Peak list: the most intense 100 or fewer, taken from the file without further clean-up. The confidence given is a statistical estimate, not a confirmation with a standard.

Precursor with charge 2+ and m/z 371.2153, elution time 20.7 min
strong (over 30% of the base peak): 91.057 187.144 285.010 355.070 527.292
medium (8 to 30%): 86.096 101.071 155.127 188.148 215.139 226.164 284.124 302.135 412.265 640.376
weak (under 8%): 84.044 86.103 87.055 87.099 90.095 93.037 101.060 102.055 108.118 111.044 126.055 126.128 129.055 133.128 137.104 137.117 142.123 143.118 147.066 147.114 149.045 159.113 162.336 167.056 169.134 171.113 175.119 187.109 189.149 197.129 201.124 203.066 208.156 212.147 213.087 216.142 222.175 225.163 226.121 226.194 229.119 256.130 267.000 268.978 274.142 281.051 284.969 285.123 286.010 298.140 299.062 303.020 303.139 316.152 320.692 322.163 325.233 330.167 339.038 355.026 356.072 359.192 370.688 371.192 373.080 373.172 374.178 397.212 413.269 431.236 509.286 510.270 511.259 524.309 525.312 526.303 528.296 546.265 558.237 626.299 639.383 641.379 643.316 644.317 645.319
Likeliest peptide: TLDSVAK[Label:13C(6)15N(2)]
Confidence: near certain, 99%
PTMs: a heavy SILAC label on K7 | Formula: C25[13C]6H56N6[15N]2O12 | Calculated mass: 740.4160 Da | Error: +0.1 ppm | Explained intensity: 52% | Measured neutral mass: 740.416 Da | Order taken from the database: none
Peak labels:
  86.10 imm. L/I
  87.10 imm. L/I M+1
  137.12 y1-H2O
  143.12 int(VA-CO)
  155.13 y1
  159.11 int(SV-CO)
  171.11 int(VA)
  187.11 int(SV)
  187.14 a2
  188.15 a2 M+1
  189.15 a2 M+2
  197.13 b2-H2O
  201.12 int(LD-CO)
  203.07 int(DS)
  215.14 b2
  216.14 b2 M+1
  226.16 y2
  229.12 int(LD)
  284.12 int(DSV-H2O)
  298.14 int(LDS-H2O)
  302.14 int(DSV)
  303.14 int(DSV) M+1
  316.15 int(LDS)
  320.69 y6^2
  325.23 y3
  330.17 b3
  373.17 int(DSVA)
  374.18 int(DSVA) M+1
  412.27 y4
  413.27 y4 M+1
  509.29 y5-H2O
  510.27 y5-NH3
  527.29 y5
  528.30 y5 M+1
  640.38 y6
  641.38 y6 M+1

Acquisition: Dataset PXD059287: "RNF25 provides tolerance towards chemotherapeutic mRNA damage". Source species: Homo sapiens. The sample: strain: HAP1; material: cells; dose: 5 µM; time: 4 hours; extract: diGly (ubiquitin remnant) peptide enrichment. For digestion, trypsin was used. The fragmentation method was HCD, and the measurements were made on Q Exactive Plus.